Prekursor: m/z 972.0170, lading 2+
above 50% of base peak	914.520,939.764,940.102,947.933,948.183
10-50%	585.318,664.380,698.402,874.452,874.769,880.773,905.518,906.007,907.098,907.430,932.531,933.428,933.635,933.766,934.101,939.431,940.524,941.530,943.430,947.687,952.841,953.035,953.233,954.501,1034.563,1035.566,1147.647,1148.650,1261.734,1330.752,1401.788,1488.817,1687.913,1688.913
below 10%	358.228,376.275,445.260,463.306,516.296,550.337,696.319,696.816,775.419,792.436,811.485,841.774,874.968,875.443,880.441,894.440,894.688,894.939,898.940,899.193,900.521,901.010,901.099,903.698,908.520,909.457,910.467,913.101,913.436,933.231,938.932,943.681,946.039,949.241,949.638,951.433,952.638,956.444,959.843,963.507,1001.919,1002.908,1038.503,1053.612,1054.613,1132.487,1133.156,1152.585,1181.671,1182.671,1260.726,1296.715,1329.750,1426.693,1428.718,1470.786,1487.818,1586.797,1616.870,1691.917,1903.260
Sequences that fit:
1. [+229.1629]-QSAS[+79.9663]IIELQNSSK[+229.1629] | 99%
Elemental formula: C74[13C]8H142N19[15N]2O30P; Calculated monoisotopic mass: 1942.0178 Da; Intensity explained: 18%; Backbone bonds with an ion: 12 of 12; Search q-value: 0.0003; Species: Plasmodium falciparum; Residues whose order the peaks leave open: none
Peaks accounted for: b1 at 358.23 | y1 at 376.28 | b2 at 445.26 | y2 at 463.31 | b3 at 516.30 | y3 at 550.34 | b4-H3PO4 at 585.32 | y4 at 664.38 | b5-H3PO4 at 698.40 | y5 at 792.44 | b6-H3PO4 at 811.49 | y6 at 905.52 | b6 at 909.46 | b7-H3PO4 at 940.52 | b7-H3PO4 13C at 941.53 | p-NH3²⁺ at 963.51 | y7 at 1034.56 | y7 13C at 1035.57 | b7 at 1038.50 | b8-H3PO4 at 1053.61 | y8 at 1147.65 | b9-H3PO4 at 1181.67 | y9 at 1260.73 | y10-H3PO4 at 1329.75 | y12-H3PO4 at 1487.82

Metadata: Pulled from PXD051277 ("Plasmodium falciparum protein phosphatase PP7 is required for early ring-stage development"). The sample material stems from Plasmodium falciparum 3D7. The study examines the role of the calcium-dependent phosphatase PP7 in asexual blood-stage Plasmodium falciparum using a rapamycin-inducible DiCre gene disruption line. Schizonts from vehicle (DMSO) and rapamycin-treated PP7-HA:loxP parasites (five replicates each) were pooled into one TMT10plex set for phosphoproteomics, so each run mixes both conditions. Experimental condition: strain: 3D7 DiCre PP7-HA:loxP; material: schizonts (saponin-lysed parasite pellet); medium: RPMI 1640 with Albumax II in human erythrocytes; extract: SMOAC phosphopeptide enrichment, basic reversed-phase fractionation; tmt channels: vehicle (DMSO) vs rapamycin-induced PP7 disruption, 5 each; fraction: fraction 4. The proteins had been digested by trypsin. Instrument used: Orbitrap Eclipse. Fragmentation used: CID.